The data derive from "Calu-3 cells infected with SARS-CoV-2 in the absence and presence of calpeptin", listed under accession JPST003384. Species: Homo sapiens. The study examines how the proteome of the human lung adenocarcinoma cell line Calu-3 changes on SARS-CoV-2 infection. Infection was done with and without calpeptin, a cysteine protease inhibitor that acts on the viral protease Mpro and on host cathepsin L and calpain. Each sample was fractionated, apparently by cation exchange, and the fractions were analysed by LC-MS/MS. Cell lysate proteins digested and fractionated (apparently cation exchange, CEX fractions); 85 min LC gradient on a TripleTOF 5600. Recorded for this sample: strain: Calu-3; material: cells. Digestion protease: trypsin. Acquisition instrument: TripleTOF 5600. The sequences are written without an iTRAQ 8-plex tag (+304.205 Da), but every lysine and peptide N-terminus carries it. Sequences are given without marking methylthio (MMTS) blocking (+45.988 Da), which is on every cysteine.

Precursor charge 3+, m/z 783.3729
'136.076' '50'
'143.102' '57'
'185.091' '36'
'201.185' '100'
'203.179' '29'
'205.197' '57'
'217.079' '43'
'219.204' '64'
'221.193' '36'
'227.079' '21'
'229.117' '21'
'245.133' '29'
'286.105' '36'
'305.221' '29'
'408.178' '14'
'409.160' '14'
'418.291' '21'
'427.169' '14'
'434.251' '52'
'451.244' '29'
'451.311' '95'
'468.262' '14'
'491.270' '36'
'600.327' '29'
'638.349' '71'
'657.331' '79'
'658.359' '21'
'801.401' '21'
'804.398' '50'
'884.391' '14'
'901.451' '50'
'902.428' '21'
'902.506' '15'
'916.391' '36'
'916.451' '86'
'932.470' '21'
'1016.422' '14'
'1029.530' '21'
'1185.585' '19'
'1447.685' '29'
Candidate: EGFYDLSSEDPFGCK
Confidence in the match: very high
Modified residues: only the fixed ones
Monoisotopic mass: 2347.0962 Da
Mass error: +0.3 ppm
Matched intensity: 48%
Cleavages seen: 11 of 14
Source protein: Laminin subunit beta-1 (LAMB1, P07942)
Position in protein: 442-456
Residues the ladder does not order: S7-D10
Fragment annotation: 136.076 -> Y immonium, 217.079 -> SE internal, 229.117 -> DL internal, 434.251 -> b1, 451.311 -> y1, 491.270 -> b2, 600.327 -> y2, 638.349 -> b3, 657.331 -> y3, 801.401 -> b4, 804.398 -> y4, 901.451 -> y5, 916.451 -> b5, 1029.530 -> b6, 1185.585 -> b8-H2O